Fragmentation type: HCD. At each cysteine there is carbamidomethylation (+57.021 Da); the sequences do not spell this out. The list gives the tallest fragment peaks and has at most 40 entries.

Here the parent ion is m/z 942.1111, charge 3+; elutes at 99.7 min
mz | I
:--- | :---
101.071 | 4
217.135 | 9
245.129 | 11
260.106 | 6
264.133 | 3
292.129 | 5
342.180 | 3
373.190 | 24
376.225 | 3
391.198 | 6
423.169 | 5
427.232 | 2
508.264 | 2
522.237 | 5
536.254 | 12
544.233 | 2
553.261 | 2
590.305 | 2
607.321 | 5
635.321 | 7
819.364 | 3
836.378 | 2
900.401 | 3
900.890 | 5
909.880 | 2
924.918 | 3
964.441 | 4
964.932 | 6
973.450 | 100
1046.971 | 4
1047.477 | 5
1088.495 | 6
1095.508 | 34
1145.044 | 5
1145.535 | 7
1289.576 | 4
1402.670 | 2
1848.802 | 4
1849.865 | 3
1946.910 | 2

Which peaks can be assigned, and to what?
553.261 → y4
819.364 → y6 +HE
1088.495 → y9 +PTA
1289.576 → y11 +SN
1402.670 → y12 +I
924.918 → y16²⁺
973.450 → y17²⁺ +P
1095.508 → y19²⁺ +PF
1145.044 → y20²⁺ +V
245.129 → b2 +IM
373.190 → b3 +Q
536.254 → b4 +Y
635.321 → b5 +V
964.441 → y17-H2O²⁺
964.932 → y17-NH3²⁺
217.135 → a2
260.106 → int. MQ
264.133 → int. QY-CO
292.129 → int. QY
342.180 → int. PFP
391.198 → int. QYV
423.169 → int. MQY
522.237 → int. MQYV
101.071 → immonium Q

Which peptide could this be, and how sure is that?
1) IMQYVPFPPFSDISNPTAHENYEK: high